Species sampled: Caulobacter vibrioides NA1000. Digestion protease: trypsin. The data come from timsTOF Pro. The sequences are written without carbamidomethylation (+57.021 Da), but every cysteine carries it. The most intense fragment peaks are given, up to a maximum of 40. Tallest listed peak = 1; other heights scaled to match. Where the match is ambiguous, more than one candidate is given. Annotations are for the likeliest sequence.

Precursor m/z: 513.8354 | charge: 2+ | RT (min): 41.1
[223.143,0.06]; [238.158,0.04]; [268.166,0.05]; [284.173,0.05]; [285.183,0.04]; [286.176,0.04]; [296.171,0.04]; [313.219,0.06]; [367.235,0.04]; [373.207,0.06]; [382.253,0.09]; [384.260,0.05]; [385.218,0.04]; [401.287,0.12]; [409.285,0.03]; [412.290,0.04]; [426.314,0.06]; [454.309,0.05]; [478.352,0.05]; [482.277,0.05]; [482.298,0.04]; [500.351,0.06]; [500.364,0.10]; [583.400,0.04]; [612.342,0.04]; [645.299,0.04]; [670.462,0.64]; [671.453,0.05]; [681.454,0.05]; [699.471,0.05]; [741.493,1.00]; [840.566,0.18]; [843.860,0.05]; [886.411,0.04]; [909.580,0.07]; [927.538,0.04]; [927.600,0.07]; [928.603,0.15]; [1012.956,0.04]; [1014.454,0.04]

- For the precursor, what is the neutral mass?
  1025.656 Da = 2 × (m/z − 1.00728).

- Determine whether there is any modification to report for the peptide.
  No, none to report.

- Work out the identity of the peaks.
  y3 +LIR 401.287
y4 +V 500.351
y6 +GL 670.462
y7 +A 741.493
y8 +V 840.566
y9 +S 927.600
b3 +VSV 286.176
y3-NH3 384.260
y9-H2O 909.580
b3-H2O 268.166

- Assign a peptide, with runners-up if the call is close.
  VSVAGLVLIR (near certain, 99%)

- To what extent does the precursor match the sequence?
  The calculated m/z is 513.8371, so the error is -3.4 ppm.

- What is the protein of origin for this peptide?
  Error-prone DNA polymerase (dnaE2, B8H427), residues 975 to 984.

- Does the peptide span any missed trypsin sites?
  Zero.